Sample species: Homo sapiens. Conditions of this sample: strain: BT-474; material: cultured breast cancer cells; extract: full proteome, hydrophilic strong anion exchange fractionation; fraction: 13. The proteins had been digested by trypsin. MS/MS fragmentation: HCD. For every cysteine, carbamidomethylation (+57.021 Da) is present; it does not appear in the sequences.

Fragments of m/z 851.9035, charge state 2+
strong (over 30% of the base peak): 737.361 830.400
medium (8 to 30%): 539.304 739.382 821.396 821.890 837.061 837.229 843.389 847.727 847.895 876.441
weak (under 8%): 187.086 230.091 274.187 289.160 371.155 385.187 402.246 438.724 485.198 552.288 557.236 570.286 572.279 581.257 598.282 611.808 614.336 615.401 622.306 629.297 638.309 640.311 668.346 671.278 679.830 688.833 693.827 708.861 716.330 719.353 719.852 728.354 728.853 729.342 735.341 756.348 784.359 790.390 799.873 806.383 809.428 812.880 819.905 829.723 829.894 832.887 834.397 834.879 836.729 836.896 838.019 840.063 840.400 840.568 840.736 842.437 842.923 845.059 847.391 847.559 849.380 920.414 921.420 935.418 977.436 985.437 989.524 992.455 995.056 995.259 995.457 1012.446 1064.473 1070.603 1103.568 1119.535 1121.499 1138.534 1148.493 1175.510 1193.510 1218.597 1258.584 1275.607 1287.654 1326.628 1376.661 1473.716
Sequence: (+43.01)-WPTGDNIHAEHQVR (99%)
Monoisotopic mass: 1701.7972 Da
Matched intensity: 44%
Protein match: Pumilio homolog 1 (PUM1, Q14671)
Position in protein: 110-123
Taxon: Homo sapiens
Precursor neutral mass: 1701.792 Da
Residues whose order the peaks leave open: V13-R14
Peak assignments: 737.36 = y13²⁺; 843.39 = precursor-NH3²⁺; 876.44 = y7; 739.38 = y6; 539.30 = y4; 728.85 = y13-NH3²⁺; 638.31 = y11²⁺; 728.35 = y13-H2O²⁺; 668.35 = y5; 688.83 = y12²⁺; 1103.57 = y9; 1376.66 = y12; 1275.61 = y11; 598.28 = internal PTGDNI; 552.29 = y9²⁺; 679.83 = y12-H2O²⁺; 1473.72 = y13; 989.52 = y8; 402.25 = y3; 230.09 = b1; 371.16 = internal PTGD; 485.20 = internal PTGDN; 438.72 = y7²⁺; 274.19 = y2; 1218.60 = y10; 1258.58 = y11-NH3